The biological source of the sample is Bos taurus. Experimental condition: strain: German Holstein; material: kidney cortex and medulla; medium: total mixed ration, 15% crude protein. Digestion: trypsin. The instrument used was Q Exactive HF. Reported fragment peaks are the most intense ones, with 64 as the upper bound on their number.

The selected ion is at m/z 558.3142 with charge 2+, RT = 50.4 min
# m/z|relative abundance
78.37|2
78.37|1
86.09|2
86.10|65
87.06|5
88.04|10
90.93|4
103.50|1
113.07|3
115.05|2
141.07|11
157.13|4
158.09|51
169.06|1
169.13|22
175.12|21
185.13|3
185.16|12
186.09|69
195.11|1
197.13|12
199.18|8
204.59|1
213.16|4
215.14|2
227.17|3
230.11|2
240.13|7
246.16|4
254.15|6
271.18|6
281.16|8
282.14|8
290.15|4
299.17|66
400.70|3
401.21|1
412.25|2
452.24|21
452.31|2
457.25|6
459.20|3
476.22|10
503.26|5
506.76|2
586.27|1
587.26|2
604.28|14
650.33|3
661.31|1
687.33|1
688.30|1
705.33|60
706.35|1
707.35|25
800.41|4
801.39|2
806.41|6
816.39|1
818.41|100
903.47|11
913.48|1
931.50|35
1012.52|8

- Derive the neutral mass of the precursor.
  That works out to 1114.614 Da: (m/z − 1.00728) × 2.

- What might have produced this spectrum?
  LVPVGFGAEAR (high)

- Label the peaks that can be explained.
  imm(L/I) = 86.10, y1-NH3+ = 158.09, y1+ = 175.12, a2+ = 185.16, b2+ = 213.16, y2+ = 246.16, int PVG = 254.15, int PVGF = 401.21, y9++ = 452.24, y5+ = 503.26, y6+ = 650.33, y7+ = 707.35, y8+ = 806.41, y9+ = 903.47
Probable co-eluting peptide: NAILTQWDR, charge 2, m/z 558.79; its peaks: b2+ = 186.09, y2+ = 290.15, b3+ = 299.17, b4+ = 412.25, y3+ = 476.22, y4+ = 604.28, y5+ = 705.33, y6+ = 818.41, y7+ = 931.50